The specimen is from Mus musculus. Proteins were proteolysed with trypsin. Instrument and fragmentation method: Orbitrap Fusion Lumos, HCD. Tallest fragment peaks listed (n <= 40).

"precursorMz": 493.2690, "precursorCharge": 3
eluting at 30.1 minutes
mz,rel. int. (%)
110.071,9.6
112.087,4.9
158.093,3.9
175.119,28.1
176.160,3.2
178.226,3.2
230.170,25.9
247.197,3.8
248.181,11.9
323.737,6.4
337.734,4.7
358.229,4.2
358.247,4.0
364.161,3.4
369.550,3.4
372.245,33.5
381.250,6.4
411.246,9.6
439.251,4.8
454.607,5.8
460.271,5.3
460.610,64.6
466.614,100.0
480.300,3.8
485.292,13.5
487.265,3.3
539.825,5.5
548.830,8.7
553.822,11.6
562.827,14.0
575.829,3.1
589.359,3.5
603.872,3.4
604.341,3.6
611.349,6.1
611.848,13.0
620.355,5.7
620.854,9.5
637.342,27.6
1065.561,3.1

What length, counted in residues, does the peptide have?
8 residues in total.

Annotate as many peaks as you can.
- y1, 175.119
- y3, 411.246
- y5, 637.342
- b2^2, 337.734
- y1-NH3, 158.093
- b3-H3PO4^2, 372.245
- b5-H3PO4^2, 485.292
- b6-H3PO4^2, 553.822
- p-H3PO4^3, 460.610
- p-H2O^3, 487.265
- int(PEH), 364.161
- H immonium, 110.071
- R-NH3 immonium, 112.087
- cleaved tag, 230.170

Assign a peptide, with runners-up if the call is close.
[TMT6plex]-SK[TMT6plex]S[Phospho]PEHVR
Chance of being right: 95%
Runners-up: none in contention

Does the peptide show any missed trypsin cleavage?
1, located after K2.

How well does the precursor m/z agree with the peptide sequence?
The calculated value is m/z 493.2691, and the resulting error is -0.3 ppm.

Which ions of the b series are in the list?
b2.